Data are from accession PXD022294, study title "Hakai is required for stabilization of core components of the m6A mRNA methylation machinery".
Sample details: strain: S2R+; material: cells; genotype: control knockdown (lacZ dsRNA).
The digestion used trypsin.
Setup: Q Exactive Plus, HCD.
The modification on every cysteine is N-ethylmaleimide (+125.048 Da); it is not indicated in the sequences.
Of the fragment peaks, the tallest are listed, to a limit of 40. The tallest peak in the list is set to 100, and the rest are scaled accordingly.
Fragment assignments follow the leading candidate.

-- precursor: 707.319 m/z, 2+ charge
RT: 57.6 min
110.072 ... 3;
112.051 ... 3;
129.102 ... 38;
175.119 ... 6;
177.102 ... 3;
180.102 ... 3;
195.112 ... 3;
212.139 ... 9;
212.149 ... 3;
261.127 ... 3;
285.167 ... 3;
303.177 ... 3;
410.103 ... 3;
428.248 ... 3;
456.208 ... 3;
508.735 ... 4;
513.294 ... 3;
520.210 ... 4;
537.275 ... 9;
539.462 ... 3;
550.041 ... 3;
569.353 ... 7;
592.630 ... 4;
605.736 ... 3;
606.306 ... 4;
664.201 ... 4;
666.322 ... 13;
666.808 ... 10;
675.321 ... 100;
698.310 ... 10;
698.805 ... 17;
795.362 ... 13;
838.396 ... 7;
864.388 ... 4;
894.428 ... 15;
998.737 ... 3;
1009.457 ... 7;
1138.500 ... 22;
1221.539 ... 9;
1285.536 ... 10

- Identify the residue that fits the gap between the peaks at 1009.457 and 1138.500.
  A difference of 129.043 is observed; it matches glutamate (E), residue mass 129.043.

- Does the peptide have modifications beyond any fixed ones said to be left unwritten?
  Yes. Modification(s): oxidation on M2.

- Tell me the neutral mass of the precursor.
  From (m/z − 1.00728) × 2 we get 1412.623 Da.

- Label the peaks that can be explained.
  175.119: y1, 212.139: b2-CH4SO, 285.167: y2-H2O, 303.177: y2, 456.208: b4-CH4SO, 520.210: b4, 537.275: y4, 666.322: y5, 675.321: precursor-CH4SO++, 698.310: precursor-H2O++, 698.805: precursor-NH3++, 795.362: y6, 894.428: y7, 1009.457: y8, 1138.500: y9, 1221.539: y10-CH4SO, 1285.536: y10

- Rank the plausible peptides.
  KM[+15.9949]EDVEESFQR
ID confidence: almost certain
Also possible: none in contention

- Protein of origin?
  Pyruvate carboxylase (Pcb, Q0E9E2), residues 211 to 221.